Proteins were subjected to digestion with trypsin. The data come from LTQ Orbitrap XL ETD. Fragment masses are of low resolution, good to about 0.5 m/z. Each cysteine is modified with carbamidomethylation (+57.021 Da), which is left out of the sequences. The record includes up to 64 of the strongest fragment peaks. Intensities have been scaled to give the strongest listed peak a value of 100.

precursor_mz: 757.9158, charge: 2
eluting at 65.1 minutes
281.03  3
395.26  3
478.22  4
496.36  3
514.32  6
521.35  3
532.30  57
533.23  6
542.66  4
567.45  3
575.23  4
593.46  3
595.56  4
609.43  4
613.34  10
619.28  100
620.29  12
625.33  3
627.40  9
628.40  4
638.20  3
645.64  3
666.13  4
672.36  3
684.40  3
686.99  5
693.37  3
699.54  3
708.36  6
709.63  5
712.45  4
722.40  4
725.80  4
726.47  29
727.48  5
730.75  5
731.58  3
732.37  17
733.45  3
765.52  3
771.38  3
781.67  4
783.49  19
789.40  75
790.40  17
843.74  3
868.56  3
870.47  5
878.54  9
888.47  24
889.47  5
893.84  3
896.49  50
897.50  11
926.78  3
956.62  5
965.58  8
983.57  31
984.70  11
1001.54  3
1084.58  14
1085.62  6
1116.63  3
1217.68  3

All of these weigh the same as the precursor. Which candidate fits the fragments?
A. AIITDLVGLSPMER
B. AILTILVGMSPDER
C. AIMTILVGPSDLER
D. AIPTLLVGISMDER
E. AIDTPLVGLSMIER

Answer: A
Matching the b and y ions to the spectrum gives 18 for A, 7 for B, 6 for C, 8 for D and 2 for E.

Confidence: 99%
Fragment matches:
532.30 → y4
619.28 → y5 +S
732.37 → y6 +L
789.40 → y7 +G
395.26 → y7(2+)
888.47 → y8 +V
1001.54 → y9 +L
1116.63 → y10 +D
1217.68 → y11 +T
722.40 → y13(2+) +II
514.32 → b5
627.40 → b6 +L
726.47 → b7 +V
783.49 → b8 +G
896.49 → b9 +L
983.57 → b10 +S
771.38 → y7-H2O
870.47 → y8-H2O
496.36 → b5-H2O
708.36 → b7-H2O
765.52 → b8-H2O
878.54 → b9-H2O
965.58 → b10-H2O
868.56 → a9
533.23 → y4 13C
620.29 → y5 13C
628.40 → b6 13C
727.48 → b7 13C
733.45 → y6 13C
790.40 → y7 13C
889.47 → y8 13C
897.50 → b9 13C
984.70 → b10 13C